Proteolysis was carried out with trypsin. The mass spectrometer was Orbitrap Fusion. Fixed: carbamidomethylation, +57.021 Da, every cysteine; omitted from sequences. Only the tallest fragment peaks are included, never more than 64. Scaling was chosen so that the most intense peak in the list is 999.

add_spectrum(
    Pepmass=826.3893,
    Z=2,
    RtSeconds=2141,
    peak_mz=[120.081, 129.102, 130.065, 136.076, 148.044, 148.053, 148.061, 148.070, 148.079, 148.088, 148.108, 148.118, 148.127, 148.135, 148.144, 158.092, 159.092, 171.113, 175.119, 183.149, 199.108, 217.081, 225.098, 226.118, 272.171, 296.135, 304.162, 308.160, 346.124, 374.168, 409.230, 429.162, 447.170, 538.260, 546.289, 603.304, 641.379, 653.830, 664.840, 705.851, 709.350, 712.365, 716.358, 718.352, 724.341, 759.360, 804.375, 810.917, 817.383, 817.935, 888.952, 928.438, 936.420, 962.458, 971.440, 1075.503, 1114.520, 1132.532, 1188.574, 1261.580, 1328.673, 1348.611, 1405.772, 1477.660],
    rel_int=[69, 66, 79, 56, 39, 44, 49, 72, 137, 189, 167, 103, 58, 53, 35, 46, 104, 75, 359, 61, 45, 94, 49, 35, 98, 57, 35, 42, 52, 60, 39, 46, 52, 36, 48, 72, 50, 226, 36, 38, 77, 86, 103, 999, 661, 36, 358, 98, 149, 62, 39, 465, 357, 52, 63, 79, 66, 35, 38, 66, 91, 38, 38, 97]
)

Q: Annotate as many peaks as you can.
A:
175.119: y1
304.162: y2
538.260: y4
724.341: y5
936.420: y7
603.304: y9++
653.830: y10++
718.352: y11++
217.081: b2
346.124: b3
447.170: b4
716.358: b6
928.438: b8
1114.520: b9
1261.580: b10
1348.611: b11
1477.660: b12
158.092: y1-NH3
374.168: y3-NH3
1075.503: y8-NH3
1188.574: y9-NH3
709.350: y11-H2O++
429.162: b4-H2O
817.383: precursor-H2O++
120.081: immonium F
159.092: immonium W

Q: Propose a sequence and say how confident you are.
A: TDETLRPDWFSER [0.99]